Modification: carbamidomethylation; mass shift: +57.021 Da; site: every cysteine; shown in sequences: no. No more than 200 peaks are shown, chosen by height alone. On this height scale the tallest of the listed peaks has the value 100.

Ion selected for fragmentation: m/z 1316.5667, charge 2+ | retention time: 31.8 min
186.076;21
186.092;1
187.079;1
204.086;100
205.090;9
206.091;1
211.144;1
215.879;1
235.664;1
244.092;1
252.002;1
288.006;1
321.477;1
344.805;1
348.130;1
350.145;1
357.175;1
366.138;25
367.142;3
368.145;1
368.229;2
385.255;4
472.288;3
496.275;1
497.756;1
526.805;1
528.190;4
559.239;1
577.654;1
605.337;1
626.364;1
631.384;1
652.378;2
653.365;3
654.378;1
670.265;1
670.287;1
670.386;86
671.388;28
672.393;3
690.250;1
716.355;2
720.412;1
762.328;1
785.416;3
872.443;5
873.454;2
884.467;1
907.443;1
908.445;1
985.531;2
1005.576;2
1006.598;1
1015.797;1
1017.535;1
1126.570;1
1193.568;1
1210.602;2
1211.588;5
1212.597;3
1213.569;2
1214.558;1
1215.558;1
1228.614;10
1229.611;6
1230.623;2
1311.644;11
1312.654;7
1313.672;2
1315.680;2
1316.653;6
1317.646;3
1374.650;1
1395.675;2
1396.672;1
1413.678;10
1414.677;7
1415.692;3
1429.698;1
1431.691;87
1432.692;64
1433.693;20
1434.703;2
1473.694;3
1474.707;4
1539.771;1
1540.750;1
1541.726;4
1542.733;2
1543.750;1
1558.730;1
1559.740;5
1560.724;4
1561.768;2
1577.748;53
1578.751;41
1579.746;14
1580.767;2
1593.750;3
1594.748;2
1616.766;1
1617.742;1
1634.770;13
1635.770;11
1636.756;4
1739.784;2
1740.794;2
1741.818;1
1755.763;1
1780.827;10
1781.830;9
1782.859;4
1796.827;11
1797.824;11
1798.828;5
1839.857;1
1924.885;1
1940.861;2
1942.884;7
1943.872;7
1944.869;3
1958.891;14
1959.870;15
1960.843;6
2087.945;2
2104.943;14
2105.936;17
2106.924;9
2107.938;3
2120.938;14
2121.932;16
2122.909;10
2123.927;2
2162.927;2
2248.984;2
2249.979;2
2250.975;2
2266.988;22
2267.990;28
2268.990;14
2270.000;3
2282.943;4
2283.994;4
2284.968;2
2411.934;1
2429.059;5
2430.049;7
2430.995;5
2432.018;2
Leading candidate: EN[Glycan:HexNAc3Hex4Fuc1]ISDPTSPLR
Probability correct: 90%
Modified residues: an N-glycan of composition HexNAc3Hex4Fuc1 on N2
Chemical formula: C105H174N18O59
Calculated monoisotopic mass: 2631.1169 Da
Cleavages seen: 6 of 10
Protein match: Immunoglobulin J chain (JCHAIN, P01591)
Location: 70-80
Observed mass: 2631.119 Da
Order not fixed by the main ion series: E1-N2, P6-T7, P9-R11
Assigned peaks: oxonium HexNAc-H2O = 186.076, oxonium HexNAc-H2O isotope = 187.079, oxonium HexNAc = 204.086, oxonium HexNAc isotope = 205.090, oxonium HexNAc 2nd isotope = 206.091, PL internal = 211.144, oxonium HexHexNAc = 366.138, oxonium HexHexNAc isotope = 367.142, oxonium HexHexNAc 2nd isotope = 368.145, y3-17 = 368.229, y3 = 385.255, y4 = 472.288, PTSPL internal = 496.275, oxonium Hex2HexNAc = 528.190, b5 = 559.239, y6-18 = 652.378, y6-17 = 653.365, y6 = 670.386, y6 isotope = 671.388, y6 2nd isotope = 672.393, Y1^2 = 716.355, y7 = 785.416, y8 = 872.443, y8 isotope = 873.454, y9 = 985.531, Y0 = 1228.614, Y0 isotope = 1229.611, Y0 2nd isotope = 1230.623, Y1 = 1431.691, Y1 isotope = 1432.692, Y1 2nd isotope = 1433.693, Y1 3rd isotope = 1434.703, Y1+Fuc = 1577.748, Y1+Fuc isotope = 1578.751, Y1+Fuc 2nd isotope = 1579.746, Y2 = 1634.770, Y2 isotope = 1635.770, Y2+Fuc = 1780.827, Y2+Fuc isotope = 1781.830, Y3 = 1796.827, Y3 isotope = 1797.824, Y3 2nd isotope = 1798.828, Y4 = 1958.891, Y5 = 2120.938, Y5 isotope = 2121.932

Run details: The sample was taken from Homo sapiens. Recorded for this sample: material: saliva. Protein cleavage by trypsin. Instrument = Q Exactive; fragmentation = HCD.